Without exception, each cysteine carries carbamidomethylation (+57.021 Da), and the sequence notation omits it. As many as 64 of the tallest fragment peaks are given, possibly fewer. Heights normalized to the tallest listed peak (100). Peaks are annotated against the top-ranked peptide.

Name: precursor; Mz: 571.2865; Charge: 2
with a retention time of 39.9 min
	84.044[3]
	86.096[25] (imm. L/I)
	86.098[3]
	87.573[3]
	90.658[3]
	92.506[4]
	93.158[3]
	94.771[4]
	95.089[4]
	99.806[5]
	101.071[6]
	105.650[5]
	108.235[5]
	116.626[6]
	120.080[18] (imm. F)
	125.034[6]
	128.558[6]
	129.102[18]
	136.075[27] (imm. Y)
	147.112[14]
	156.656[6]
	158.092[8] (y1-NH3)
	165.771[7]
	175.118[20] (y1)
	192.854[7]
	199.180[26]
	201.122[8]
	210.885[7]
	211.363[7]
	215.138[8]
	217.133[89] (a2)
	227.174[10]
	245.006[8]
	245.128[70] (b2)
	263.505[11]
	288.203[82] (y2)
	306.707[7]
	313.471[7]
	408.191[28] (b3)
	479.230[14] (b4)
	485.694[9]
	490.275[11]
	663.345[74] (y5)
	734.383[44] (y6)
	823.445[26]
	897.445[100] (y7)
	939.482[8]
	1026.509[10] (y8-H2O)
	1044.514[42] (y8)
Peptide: PFYAPYDIR
ID confidence: near certain, 99%
Elemental formula: C56H76N12O14
Precursor error: -1.7 ppm
Intensity explained: 71%
Residues whose order the peaks leave open: P5-D7

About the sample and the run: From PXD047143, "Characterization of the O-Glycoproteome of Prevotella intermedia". In terms of species, the sample is from Prevotella intermedia ATCC 25611 = DSM 20706. Sample conditions: strain: ATCC 25611. Cleavage enzyme: trypsin. Instrument: Orbitrap Fusion Lumos.